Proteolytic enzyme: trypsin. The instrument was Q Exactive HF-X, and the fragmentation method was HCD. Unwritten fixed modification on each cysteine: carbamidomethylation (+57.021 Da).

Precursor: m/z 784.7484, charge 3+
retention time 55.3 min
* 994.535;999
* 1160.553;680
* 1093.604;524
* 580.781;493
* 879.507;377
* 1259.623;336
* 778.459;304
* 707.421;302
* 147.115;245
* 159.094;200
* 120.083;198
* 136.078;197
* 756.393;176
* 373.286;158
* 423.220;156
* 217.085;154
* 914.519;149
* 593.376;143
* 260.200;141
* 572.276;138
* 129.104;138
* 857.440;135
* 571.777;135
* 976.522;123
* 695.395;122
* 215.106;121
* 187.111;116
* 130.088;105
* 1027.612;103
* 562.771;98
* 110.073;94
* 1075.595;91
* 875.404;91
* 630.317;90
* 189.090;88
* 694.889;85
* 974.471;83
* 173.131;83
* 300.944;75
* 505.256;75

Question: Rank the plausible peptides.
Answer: WVHYGLTSTDVVDTANGYLLK (99%)

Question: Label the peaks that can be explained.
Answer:
ion	m/z
y1	147.115
y2	260.200
y3	373.286
y5	593.376
y6	707.421
y7	778.459
y8	879.507
y9	994.535
y10	1093.604
b3	423.220
b6	756.393
b7	857.440
b10	1160.553
b10++	580.781
b11	1259.623
b11++	630.317
y1-H2O	129.104
y1-NH3	130.088
y9-H2O	976.522
y10-H2O	1075.595
b10-H2O++	571.777
int(DV-CO)	187.111
int(TS)	189.090
int(DV)	215.106
int(TD)	217.085
imm H	110.073
imm Y	136.078
imm W	159.094
b10-H2O++ isotope	572.276

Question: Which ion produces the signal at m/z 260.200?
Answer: m/z: 260.200 | Ion: y2 | Description: the last 2 residues (LK), charge 1+

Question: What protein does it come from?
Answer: Adenylosuccinate lyase (CNY62_09015, A0A1D2LXH2, Brochothrix thermosphacta), residues 87 to 107; number of other genes with the same peptide: 1.